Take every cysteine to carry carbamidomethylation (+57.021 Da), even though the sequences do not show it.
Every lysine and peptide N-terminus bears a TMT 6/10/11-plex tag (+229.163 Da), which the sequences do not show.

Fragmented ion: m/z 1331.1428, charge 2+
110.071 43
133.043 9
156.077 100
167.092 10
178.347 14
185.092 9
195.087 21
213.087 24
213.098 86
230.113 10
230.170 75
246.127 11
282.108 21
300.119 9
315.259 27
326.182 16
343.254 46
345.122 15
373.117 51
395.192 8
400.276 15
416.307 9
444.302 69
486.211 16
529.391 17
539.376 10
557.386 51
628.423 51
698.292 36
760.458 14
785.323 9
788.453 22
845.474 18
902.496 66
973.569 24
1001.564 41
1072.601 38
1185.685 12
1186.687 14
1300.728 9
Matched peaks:
  110.071 immonium H
  133.043 immonium C(cam)
  156.077 y1
  185.092 int. SP
  195.087 y2-H2O
  213.087 int. PD
  213.098 y2
  230.170 cleaved tag
  282.108 int. SPD-H2O
  300.119 int. SPD
  315.259 a1
  326.182 y3
  343.254 b1
  373.117 int. PDC
  416.307 a2
  444.302 b2
  486.211 y4
  529.391 a3
  539.376 b3-H2O
  557.386 b3
  628.423 b4
  698.292 y6
  760.458 a5
  785.323 y7
  788.453 b5
  845.474 b6
  902.496 b7
  973.569 a8
  1001.564 b8
  1072.601 b9
  1185.685 b10
  1186.687 b10 13C
Top hit: LTLACGGVALNSFDDLSPDCLGH
Reliability: 0.99
Modifications: only the fixed ones
Molecular formula: C111[13C]4H182N29[15N]O38S2
Explained intensity: 92%
Bonds covered: 16 of 22
Neutral mass: 2660.271 Da
Cleavage: one end was not made by the enzyme
Residues whose order the peaks leave open: N11-L16, P18-D19

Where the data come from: Organisms in this study: Homo sapiens and Mus musculus. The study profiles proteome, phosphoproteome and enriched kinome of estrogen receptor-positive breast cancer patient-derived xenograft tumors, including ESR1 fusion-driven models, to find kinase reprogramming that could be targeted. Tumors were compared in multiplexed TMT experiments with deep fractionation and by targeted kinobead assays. Sample conditions: material: patient-derived xenograft tumor; clinical group: ER-positive breast cancer; fraction: 04. Proteins were cut into peptides with trypsin. Recorded with HCD fragmentation (instrument: LTQ Orbitrap).